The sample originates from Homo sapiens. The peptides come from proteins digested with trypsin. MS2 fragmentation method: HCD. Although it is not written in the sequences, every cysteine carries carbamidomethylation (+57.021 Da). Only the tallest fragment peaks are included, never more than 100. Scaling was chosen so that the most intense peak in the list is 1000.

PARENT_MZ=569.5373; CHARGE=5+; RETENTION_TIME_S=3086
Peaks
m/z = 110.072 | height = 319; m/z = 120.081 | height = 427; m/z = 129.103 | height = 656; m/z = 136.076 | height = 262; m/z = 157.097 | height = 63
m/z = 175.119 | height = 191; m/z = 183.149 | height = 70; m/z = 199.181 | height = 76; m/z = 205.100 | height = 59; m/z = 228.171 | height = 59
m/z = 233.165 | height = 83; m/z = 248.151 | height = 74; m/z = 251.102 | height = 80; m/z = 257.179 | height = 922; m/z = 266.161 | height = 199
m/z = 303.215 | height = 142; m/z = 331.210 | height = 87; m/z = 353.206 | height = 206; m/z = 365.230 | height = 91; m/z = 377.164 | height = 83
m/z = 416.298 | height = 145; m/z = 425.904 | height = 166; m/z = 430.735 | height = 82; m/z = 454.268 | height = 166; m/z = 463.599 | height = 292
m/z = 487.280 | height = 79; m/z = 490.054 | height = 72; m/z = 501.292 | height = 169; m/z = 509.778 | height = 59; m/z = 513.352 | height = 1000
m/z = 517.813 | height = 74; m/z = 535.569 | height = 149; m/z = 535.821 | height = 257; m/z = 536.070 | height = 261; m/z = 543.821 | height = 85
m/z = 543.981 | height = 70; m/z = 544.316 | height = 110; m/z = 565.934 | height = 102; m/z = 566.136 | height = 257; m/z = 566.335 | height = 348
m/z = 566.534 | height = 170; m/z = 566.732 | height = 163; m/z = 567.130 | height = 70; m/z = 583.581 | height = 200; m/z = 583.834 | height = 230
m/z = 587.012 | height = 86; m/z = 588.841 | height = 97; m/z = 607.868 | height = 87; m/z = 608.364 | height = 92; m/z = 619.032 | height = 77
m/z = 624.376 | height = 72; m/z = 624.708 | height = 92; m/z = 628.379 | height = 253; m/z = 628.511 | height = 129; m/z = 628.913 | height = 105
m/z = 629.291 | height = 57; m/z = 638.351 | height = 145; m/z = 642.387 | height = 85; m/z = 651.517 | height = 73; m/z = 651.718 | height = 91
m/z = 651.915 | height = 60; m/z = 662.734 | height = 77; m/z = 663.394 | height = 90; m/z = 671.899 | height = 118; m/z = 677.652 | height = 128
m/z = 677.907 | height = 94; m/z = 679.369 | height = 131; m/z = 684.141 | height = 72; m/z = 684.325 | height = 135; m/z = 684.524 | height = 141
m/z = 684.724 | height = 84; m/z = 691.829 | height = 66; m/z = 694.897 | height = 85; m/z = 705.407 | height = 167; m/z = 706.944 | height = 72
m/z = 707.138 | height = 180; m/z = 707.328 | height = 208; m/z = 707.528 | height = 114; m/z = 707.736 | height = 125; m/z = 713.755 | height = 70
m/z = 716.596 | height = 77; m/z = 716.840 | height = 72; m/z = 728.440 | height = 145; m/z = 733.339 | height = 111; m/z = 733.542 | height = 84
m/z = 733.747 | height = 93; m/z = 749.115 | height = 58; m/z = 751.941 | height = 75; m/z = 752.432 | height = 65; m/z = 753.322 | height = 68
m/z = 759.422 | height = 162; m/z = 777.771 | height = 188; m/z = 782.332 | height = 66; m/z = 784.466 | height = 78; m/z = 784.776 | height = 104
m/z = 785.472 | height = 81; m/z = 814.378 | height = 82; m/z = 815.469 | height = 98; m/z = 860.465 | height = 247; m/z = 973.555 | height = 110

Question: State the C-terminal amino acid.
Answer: R, that is, arginine.

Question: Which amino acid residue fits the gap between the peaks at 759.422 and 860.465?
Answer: The gap amounts to 101.043; the matching residue is threonine (T) at residue mass 101.048.

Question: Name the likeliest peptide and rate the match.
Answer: HKVKPDSKAFHLLQKLLTMDPIKR
Est. probability: 98%
Lower-ranked matches: -

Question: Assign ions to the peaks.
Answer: immonium H 110.07; immonium F 120.08; y1+ 175.12; internal KV 228.17; b2-H2O+ 248.15; y4++ 257.18; b2+ 266.16; y2+ 303.22; b6++ 353.21; b3+ 365.23; y3+ 416.30; b11+++ 425.90; y7++ 430.74; internal DPIK 454.27; b12+++ 463.60; y8++ 487.28; b13+++ 501.29; y4+ 513.35; y9++ 543.82; b14+++ 543.98; b14+++ iso1 544.32; prec-H2O^5 565.93; prec-NH3^5 566.14; prec-NH3^5 iso1 566.34; prec-NH3^5 iso2 566.53; prec-NH3^5 iso3 566.73; y10++ 607.87; b16+++ 624.38; b16+++ iso1 624.71; y5+ 628.38; b11++ 638.35; y11++ 671.90; b12++ 694.90; b6+ 705.41; y18+++ 713.76; y12++ 728.44; y6+ 759.42; b20+++ 777.77; b14++ 815.47; y7+ 860.47; y8+ 973.56

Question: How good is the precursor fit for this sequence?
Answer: Theoretical m/z 569.5346; mass error +4.7 ppm.

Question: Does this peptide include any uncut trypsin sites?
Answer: It contains 4, located after K2, K8, K15 and K23.

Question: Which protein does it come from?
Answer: Cyclin-dependent kinase 8 (CDK8, P49336), residues 300 to 323.

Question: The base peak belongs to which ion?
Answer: The ion y4+ gives the peak at m/z 513.352; it corresponds to the last 4 residues (PIKR), charge 1+.